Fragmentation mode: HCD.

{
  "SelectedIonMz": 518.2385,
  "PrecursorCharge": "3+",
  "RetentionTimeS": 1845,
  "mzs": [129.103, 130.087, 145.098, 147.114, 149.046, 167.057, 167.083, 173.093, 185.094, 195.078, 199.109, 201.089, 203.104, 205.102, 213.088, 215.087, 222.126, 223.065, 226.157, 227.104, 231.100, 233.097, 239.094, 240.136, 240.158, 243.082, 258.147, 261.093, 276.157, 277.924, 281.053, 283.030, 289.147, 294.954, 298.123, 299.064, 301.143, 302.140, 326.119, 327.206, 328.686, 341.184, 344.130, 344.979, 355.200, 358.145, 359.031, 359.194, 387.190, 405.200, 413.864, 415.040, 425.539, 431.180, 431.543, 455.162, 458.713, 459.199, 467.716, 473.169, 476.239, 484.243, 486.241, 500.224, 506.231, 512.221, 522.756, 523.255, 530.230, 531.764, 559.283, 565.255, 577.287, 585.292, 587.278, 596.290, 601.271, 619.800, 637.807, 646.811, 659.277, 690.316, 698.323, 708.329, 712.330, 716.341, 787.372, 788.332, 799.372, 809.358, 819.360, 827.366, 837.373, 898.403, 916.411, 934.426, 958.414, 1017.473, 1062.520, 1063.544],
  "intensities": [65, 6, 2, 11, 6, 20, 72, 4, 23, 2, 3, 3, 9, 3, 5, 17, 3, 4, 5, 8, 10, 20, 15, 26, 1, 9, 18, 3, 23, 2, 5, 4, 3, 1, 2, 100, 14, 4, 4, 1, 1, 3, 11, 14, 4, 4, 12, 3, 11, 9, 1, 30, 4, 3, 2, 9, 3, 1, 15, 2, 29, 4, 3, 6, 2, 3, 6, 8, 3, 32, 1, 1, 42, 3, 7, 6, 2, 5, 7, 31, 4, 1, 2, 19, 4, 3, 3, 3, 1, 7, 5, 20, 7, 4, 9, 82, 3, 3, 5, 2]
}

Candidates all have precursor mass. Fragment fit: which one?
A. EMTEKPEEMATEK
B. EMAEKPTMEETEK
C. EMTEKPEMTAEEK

C, sequence EMTEKPEMTAEEK.

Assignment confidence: 0.99
Fragment ions: 147.11 = y(1) +K, 276.16 = y(2) +E, 405.20 = y(3) +E, 203.10 = y(3)^2, 476.24 = y(4) +A, 577.29 = y(5) +T, 289.15 = y(5)^2, 708.33 = y(6) +M, 837.37 = y(7) +E, 934.43 = y(8) +P, 467.72 = y(8)^2, 1062.52 = y(9) +K, 531.76 = y(9)^2, 596.29 = y(10)^2 +E, 646.81 = y(11)^2 +T, 431.54 = y(11)^3, 712.33 = y(12)^2 +M, 261.09 = b(2) +EM, 129.10 = y(1)-H2O, 130.09 = y(1)-NH3, 258.15 = y(2)-H2O, 387.19 = y(3)-H2O, 690.32 = y(6)-H2O, 819.36 = y(7)-H2O, 916.41 = y(8)-H2O, 458.71 = y(8)-H2O^2, 459.20 = y(8)-NH3^2, 522.76 = y(9)-H2O^2, 523.26 = y(9)-NH3^2, 587.28 = y(10)-H2O^2, 637.81 = y(11)-H2O^2, 243.08 = b(2)-H2O, 344.13 = b(3)-H2O, 473.17 = b(4)-H2O, 601.27 = b(5)-H2O, 698.32 = b(6)-H2O, 827.37 = b(7)-H2O, 958.41 = b(8)-H2O, 530.23 = b(9)-H2O^2, 233.10 = a(2), 145.10 = internal TA-CO, 173.09 = internal TA, 199.11 = internal PE-CO, 201.09 = internal AE, 213.09 = internal TE-H2O, 226.16 = internal KP, 227.10 = internal PE, 231.10 = internal TE, 341.18 = internal TEK-H2O, 355.20 = internal EKP, 358.15 = internal PEM, 359.19 = internal TEK, 431.18 = internal TAEE, 484.24 = internal EKPE, 486.24 = internal KPEM, 659.28 = internal PEMTAE